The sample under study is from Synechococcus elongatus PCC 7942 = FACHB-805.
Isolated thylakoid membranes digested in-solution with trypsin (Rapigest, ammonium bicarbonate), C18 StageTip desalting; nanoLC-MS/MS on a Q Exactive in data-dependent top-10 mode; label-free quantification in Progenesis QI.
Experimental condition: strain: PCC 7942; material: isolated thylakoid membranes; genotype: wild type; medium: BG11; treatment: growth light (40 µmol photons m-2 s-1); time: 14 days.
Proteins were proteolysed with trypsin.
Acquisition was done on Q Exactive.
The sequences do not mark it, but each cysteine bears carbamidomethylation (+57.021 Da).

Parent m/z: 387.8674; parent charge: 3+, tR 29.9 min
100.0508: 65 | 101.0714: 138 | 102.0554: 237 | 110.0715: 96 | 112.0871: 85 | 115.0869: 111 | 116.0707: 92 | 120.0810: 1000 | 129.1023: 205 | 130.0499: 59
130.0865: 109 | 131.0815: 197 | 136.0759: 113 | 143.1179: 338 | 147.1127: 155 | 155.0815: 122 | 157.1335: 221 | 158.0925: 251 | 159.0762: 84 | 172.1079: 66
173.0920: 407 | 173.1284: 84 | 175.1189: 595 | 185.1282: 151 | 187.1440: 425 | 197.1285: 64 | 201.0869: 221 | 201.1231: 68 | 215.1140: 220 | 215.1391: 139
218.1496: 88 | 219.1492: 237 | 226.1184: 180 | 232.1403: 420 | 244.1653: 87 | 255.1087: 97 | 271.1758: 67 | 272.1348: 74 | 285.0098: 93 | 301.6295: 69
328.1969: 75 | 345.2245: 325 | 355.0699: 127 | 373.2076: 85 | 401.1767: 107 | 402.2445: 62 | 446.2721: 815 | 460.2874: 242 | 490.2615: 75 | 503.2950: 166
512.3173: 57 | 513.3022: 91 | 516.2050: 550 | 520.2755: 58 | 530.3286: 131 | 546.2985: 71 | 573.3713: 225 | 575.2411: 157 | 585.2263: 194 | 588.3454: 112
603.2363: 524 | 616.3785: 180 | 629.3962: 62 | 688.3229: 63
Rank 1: DREDSITLGR - firm
Mods: none
Precursor mass error: +1.6 ppm
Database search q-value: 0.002
Ion assignments: 102.0554: imm. E | 112.0871: imm. R-NH3 | 158.0925: y1-NH3 | 175.1189: y1 | 215.1140: y2-NH3 | 232.1403: y2 | 255.1087: b2-NH3 | 271.1758: y5-H2O 2+ | 272.1348: b2 | 328.1969: y3-NH3 | 345.2245: y3 | 401.1767: b3 | 446.2721: y4 | 516.2050: b4 | 575.2411: a5 | 585.2263: b5-H2O | 603.2363: b5